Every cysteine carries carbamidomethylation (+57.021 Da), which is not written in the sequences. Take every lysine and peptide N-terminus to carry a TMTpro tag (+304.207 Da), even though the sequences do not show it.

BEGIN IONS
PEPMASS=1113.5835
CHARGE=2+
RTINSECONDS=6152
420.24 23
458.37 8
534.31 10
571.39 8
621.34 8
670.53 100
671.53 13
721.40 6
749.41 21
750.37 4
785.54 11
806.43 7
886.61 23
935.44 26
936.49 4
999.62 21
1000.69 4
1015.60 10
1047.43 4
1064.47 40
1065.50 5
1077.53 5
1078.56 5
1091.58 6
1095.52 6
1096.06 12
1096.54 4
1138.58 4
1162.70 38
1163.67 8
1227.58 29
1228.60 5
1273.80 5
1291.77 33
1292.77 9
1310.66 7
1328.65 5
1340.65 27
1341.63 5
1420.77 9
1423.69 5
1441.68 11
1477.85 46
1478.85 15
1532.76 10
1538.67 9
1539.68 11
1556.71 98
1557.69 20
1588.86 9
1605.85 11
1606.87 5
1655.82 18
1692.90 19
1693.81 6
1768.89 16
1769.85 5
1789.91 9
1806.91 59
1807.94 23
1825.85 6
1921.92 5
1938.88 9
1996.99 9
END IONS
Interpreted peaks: y4 at 458.37; y5 at 571.39; y6 at 670.53; y7 at 785.54; y8 at 886.61; y9 at 999.62; y10 at 1162.70; y11 at 1291.77; y12 at 1420.77; y13 at 1477.85; y14 at 1605.85; y15 at 1692.90; y16 at 1806.91; b1 at 420.24; b2 at 534.31; b3 at 621.34; b4 at 749.41; b5 at 806.43; b6 at 935.44; b7 at 1064.47; b8 at 1227.58; b9 at 1340.65; b10 at 1441.68; b11 at 1556.71; b12 at 1655.82; b13 at 1768.89; b14 at 1825.85; b15 at 1938.88; y11-H2O at 1273.80; y14-NH3 at 1588.86; y16-NH3 at 1789.91; b7-NH3 at 1047.43; b10-H2O at 1423.69; b11-H2O at 1538.67; b11-NH3 at 1539.68; b15-NH3 at 1921.92; a4 at 721.40; y6 iso1 at 671.53; b4 iso1 at 750.37; b6 iso1 at 936.49; y9 iso1 at 1000.69; b7 iso1 at 1065.50; y10 iso1 at 1163.67; b8 iso1 at 1228.60; y11 iso1 at 1292.77; b9 iso1 at 1341.63; y13 iso1 at 1478.85; b11 iso1 at 1557.69; y14 iso1 at 1606.87; y15 iso1 at 1693.81; b13 iso1 at 1769.85
Best match: DNSQGEEYLTDVLGILR (0.99)
Modified residues: only the fixed ones; Cleavages seen: 15 of 16; Protein match: Bifunctional protein GlmU (glmU, A0ABY3WSI0); Position in protein: 199-215; Protein's organism: Streptomyces formicae; Residues the ladder does not order: L16-R17

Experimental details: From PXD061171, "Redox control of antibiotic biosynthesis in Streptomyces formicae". Origin (species): Streptomyces formicae. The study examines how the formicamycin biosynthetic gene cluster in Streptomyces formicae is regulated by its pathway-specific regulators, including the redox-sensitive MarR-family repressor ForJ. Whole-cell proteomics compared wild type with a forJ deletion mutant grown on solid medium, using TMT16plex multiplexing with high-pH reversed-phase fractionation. Sample conditions: material: whole-cell biomass; medium: SFM agar; time: 5 days growth. The protease used was trypsin. MS instrument: Orbitrap Eclipse | fragmentation: CID. Fragment masses are of low resolution, good to about 0.5 m/z.